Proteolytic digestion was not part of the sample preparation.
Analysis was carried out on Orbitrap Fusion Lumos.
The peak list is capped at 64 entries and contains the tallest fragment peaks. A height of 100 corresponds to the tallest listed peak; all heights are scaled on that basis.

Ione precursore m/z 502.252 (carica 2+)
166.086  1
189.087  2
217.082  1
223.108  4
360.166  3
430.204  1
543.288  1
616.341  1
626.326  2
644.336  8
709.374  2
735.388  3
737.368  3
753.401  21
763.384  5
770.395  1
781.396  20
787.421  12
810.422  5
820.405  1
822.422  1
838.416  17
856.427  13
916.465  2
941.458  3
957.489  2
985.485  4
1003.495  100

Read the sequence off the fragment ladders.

Precursor at m/z 502.252 and 2+, hence neutral mass 1002.489 Da.

Starting from water plus a proton (19.018), the y series reads from the C-terminus:
y1 166.086: +147.068 = F
y2 223.108: +57.022 = G
y3 360.166: +137.058 = H
y ion 787.421: +427.255 = an unread stretch
y ion 916.465: +129.044 = E
Gap between the last y ion and the whole peptide (MH+): 87.03 = S

b ladder as read from the N-terminus, with a proton (1.007) as the base:
b2 217.082: +216.075 = tentatively C + L/I, or D + T, or E + S, order unknown
b4 430.204: +213.122 = tentatively G + R, or N + V, order unknown
b5 543.288: +113.084 = L/I
b6 644.336: +101.048 = T
b7 781.396: +137.060 = H
b8 838.416: +57.020 = G
Last b ion to MH+ minus water: 147.07 = F

Result: SE(213.122 Da)LTHGF, incomplete where a mass is shown. Leu and Ile weigh the same, so both are written L.

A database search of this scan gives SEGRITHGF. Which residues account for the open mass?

GR accounts for the 213.122 gap (calc. 213.123).
Its calculated mass is 1002.488 Da, and the precursor gives 1002.489.

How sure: very strong, 99%
Fragment matches: 166.086 (y(1)); 189.087 (a(2)); 217.082 (b(2)); 223.108 (y(2)); 360.166 (y(3)); 430.204 (b(4)); 543.288 (b(5)); 616.341 (a(6)); 626.326 (b(6)-18); 644.336 (b(6)); 753.401 (a(7)); 763.384 (b(7)-18); 770.395 (y(7)-17); 781.396 (b(7)); 787.421 (y(7)); 810.422 (a(8)); 820.405 (b(8)-18); 838.416 (b(8)); 916.465 (y(8)); 1003.495 (p)